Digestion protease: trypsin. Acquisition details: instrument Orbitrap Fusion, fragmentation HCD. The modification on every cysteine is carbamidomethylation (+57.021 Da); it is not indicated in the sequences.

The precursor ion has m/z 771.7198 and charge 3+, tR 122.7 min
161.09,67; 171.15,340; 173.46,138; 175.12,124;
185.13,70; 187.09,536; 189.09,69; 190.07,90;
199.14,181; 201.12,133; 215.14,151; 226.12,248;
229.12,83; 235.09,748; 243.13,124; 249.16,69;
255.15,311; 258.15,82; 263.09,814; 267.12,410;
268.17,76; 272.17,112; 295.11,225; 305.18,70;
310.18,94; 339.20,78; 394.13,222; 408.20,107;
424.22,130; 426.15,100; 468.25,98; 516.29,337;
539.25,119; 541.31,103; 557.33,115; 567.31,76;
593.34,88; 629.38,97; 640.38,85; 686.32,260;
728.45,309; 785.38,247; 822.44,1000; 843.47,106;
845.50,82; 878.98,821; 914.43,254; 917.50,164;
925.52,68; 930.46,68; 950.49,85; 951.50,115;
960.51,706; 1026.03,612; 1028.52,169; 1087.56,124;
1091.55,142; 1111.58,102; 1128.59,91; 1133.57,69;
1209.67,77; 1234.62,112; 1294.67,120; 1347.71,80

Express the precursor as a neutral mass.
2312.138 Da. Working: subtract the proton mass 1.00728 from the m/z, then multiply by 3.

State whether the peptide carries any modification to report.
No modifications to list.

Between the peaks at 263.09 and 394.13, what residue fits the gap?
The gap equals 131.04 and corresponds to methionine (M), which has a residue mass of 131.04.

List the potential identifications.
* MMMYLTGMQNIRDVIPFPR	99%

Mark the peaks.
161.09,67 unknown; 171.15,340 unknown; 173.46,138 unknown; 175.12,124 y1;
185.13,70 unknown; 187.09,536 unknown; 189.09,69 unknown; 190.07,90 unknown;
199.14,181 unknown; 201.12,133 unknown; 215.14,151 internal LT; 226.12,248 unknown;
229.12,83 unknown; 235.09,748 a2; 243.13,124 unknown; 249.16,69 unknown;
255.15,311 y2-NH3; 258.15,82 unknown; 263.09,814 b2; 267.12,410 internal MY-CO;
268.17,76 unknown; 272.17,112 y2; 295.11,225 internal MY; 305.18,70 unknown;
310.18,94 unknown; 339.20,78 unknown; 394.13,222 b3; 408.20,107 internal MYL;
424.22,130 unknown; 426.15,100 internal MMY; 468.25,98 unknown; 516.29,337 y4;
539.25,119 unknown; 541.31,103 unknown; 557.33,115 unknown; 567.31,76 unknown;
593.34,88 unknown; 629.38,97 y5; 640.38,85 unknown; 686.32,260 unknown;
728.45,309 y6; 785.38,247 unknown; 822.44,1000 y14^2; 843.47,106 y7;
845.50,82 unknown; 878.98,821 y15^2; 914.43,254 unknown; 917.50,164 unknown;
925.52,68 unknown; 930.46,68 unknown; 950.49,85 unknown; 951.50,115 y16-H2O^2;
960.51,706 y16^2; 1026.03,612 y17^2; 1028.52,169 unknown; 1087.56,124 unknown;
1091.55,142 y18^2; 1111.58,102 unknown; 1128.59,91 unknown; 1133.57,69 unknown;
1209.67,77 y10-NH3; 1234.62,112 unknown; 1294.67,120 unknown; 1347.71,80 unknown

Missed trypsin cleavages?
The number of missed sites is 1: after R12.

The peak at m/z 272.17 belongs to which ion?
mz=272.17; ion=y2; description=the last 2 residues (PR), charge 1+

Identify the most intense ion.
The signal at m/z 822.44 is annotated y14^2: the last 14 residues (TGMQNIRDVIPFPR), charge 2+.

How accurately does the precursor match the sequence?
The mass error is +3.2 ppm, as the calculated m/z is 771.7173.